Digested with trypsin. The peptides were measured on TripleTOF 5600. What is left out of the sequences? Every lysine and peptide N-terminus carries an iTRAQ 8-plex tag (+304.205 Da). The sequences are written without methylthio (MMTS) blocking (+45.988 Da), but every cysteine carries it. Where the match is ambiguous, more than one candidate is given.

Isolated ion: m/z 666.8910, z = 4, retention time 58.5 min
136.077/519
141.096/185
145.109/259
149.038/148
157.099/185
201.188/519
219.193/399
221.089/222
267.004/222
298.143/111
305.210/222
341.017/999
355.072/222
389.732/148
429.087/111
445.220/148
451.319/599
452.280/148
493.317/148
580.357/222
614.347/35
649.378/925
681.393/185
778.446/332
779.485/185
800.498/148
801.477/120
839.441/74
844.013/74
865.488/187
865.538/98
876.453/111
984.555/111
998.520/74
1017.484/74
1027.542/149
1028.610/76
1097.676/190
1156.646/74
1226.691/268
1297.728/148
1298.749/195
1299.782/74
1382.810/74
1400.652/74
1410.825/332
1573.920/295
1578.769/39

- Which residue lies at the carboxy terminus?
  The residue is lysine (K).

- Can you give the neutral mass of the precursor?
  Computed: 2663.535 Da. Method: (m/z − 1.00728) × 4.

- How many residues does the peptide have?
  18 residues long.

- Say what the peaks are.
  136.077 [Imm-Y] | 305.210 [whole tag] | 389.732 [y4++] | 451.319 [y1] | 580.357 [y2] | 649.378 [b9++] | 778.446 [y4] | 800.498 [b4] | 865.488 [y5] | 1097.676 [b7] | 1226.691 [b8] | 1297.728 [b9] | 1410.825 [b10] | 1573.920 [b11]

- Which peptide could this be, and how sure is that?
  REPIPSLEAIYLLSPTEK, confident, 99%

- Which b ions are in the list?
  b4, b7, b8, b9, b10 and b11.

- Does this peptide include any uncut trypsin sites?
  1 altogether: after R1.